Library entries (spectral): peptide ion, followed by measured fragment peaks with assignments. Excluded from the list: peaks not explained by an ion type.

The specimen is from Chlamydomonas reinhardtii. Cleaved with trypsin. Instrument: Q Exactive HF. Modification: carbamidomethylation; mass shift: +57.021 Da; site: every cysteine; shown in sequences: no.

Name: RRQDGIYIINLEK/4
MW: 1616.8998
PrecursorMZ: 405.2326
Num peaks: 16
129.10 6 y1-H2O
130.09 3 y1-NH3
136.08 11 immonium Y
147.11 5 y1
200.14 3 internal-IN-CO
228.13 6 internal-IN
258.14 5 y2-H2O
278.65 10 b4²⁺
307.16 8 b5²⁺
389.24 10 y3
501.78 21 b8²⁺
503.28 17 y4
616.37 18 y5
726.40 17 b6
861.47 52 a7
889.46 100 b7
Confidence: high

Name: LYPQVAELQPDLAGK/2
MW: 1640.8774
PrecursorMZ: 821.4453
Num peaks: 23
136.08 4 immonium Y
147.11 1 y1
185.13 2 internal-LA
198.12 4 internal-PQ-CO
204.13 3 y2
213.09 2 internal-PD
226.12 30 internal-PQ
228.13 1 internal-QV
242.15 2 internal-LQ
249.16 6 a2
275.17 4 y3
325.19 17 internal-PQV
371.19 3 internal-ELQ
388.25 6 y4
525.26 10 internal-PQVAE
600.33 90 y6
638.35 12 internal-PQVAEL
711.37 27 y7-NH3
841.48 21 y8
970.52 15 y9
1041.56 83 y10
1140.62 100 y11
1365.72 22 y13
Confidence: high

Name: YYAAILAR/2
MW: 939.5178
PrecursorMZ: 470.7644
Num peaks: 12
136.08 24 immonium Y
158.09 3 y1-NH3
175.12 16 y1
227.18 2 internal-IL
246.16 4 y2
256.17 3 internal-AAI
299.14 17 a2
327.14 5 b2
359.24 4 y3
543.36 23 y5
614.40 100 y6
777.46 24 y7
Confidence: high

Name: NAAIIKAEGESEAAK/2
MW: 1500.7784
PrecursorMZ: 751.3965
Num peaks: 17
129.10 3 y1-H2O
147.11 2 y1
158.09 3 a2
186.09 9 b2
187.07 2 internal-EG
218.15 3 y2
229.13 5 a3
240.10 3 b3-NH3
257.12 26 b3
289.19 4 y3
370.21 25 b4
691.32 20 y7
820.38 15 y8
891.40 46 y9
1019.50 100 y10
1132.59 91 y11
1245.68 23 y12
Confidence: high